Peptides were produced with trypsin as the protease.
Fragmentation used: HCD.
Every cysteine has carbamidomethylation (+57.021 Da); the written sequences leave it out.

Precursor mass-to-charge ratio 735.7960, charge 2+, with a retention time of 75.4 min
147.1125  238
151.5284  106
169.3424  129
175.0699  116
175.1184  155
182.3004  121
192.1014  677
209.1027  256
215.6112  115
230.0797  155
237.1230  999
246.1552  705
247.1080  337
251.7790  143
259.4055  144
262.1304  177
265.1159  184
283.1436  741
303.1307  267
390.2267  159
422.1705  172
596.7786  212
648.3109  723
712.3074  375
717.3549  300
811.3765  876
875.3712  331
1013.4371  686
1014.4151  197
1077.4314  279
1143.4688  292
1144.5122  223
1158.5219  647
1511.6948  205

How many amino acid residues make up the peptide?
A total of 12 residues.

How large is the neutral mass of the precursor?
1469.577 Da, from (m/z − 1.00728) × 2.

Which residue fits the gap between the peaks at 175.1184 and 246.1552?
It works out to 71.0368, which fits alanine (A) (residue mass 71.0371).

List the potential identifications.
YTESDYGM(ox)FDAR
Certainty: 99%
Not ruled out: none

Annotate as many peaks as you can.
- 175.1184: y1
- 237.1230: a2
- 246.1552: y2
- 247.1080: b2-H2O
- 265.1159: b2
- 648.3109: y6-CH4SO
- 712.3074: y6
- 811.3765: y7-CH4SO
- 875.3712: y7
- 1013.4371: y9-CH4SO
- 1077.4314: y9

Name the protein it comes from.
Uncharacterized protein (B9G79_11535, A0A1Z3N9L0, Bdellovibrio bacteriovorus), residues 597 to 608.

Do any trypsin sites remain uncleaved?
No missed cleavages.

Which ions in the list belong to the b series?
b2.